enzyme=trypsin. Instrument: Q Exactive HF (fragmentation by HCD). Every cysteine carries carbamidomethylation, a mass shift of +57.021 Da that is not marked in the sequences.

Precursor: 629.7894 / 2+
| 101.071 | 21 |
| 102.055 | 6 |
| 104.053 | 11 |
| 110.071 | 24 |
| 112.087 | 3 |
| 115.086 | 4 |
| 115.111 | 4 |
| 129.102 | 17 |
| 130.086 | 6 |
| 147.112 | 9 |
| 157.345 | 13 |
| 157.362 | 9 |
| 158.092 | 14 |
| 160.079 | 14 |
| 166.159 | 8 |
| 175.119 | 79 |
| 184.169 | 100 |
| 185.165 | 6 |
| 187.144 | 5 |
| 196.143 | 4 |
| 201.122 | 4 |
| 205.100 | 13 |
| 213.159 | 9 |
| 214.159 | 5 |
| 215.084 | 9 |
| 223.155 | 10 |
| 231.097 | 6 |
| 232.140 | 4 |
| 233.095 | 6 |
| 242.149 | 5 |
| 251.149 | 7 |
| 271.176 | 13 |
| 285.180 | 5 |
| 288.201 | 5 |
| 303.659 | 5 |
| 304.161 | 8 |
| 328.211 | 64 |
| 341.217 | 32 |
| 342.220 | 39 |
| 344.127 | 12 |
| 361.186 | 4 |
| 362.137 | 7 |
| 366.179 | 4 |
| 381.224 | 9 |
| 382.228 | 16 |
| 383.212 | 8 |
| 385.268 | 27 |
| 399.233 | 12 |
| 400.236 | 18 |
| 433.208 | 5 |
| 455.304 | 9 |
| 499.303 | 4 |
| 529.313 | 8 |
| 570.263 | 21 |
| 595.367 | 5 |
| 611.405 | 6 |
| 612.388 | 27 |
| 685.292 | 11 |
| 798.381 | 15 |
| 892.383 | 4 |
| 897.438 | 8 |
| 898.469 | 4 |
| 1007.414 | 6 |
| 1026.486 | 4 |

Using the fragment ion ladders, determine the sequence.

A precursor at m/z 629.7894 with charge 2+ means a neutral mass of 1257.564 Da.

The y series goes from the C-terminus, and its starting value is water plus a proton (19.018):
y1 175.119: +156.101 = R
y2 304.161: +129.042 = E
y3 433.208: +129.047 = E
y4 570.263: +137.055 = H
y5 685.292: +115.029 = D
y6 798.381: +113.089 = L/I
y7 897.438: +99.057 = V
y8 1026.486: +129.048 = E
From the last y ion to the intact peptide (MH+): 232.09 = a gap that could be M + T

From a start of one proton (1.007), the b ions read from the N-terminal end:
b2 233.095: +232.088 = a gap that could be M + T
b3 362.137: +129.042 = E

These singly charged ions give only part of the sequence: [gap 232.088]EVLDHEER. L stands for leucine or isoleucine, which have the same mass.

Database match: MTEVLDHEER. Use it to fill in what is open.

MT accounts for the 232.088 gap (calc. 232.088).
Calculated mass 1257.566 Da; observed 1257.564 Da.

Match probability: 99%
Fragment annotation:
175.119 y_1
304.161 y_2
433.208 y_3
570.263 y_4
685.292 y_5
798.381 y_6
897.438 y_7
1026.486 y_8
233.095 b_2
362.137 b_3
158.092 y_1-NH3
215.084 b_2-H2O
344.127 b_3-H2O
205.100 a_2
366.179 int(LDH)
102.055 imm. E
104.053 imm. M
110.071 imm. H
112.087 imm. R-NH3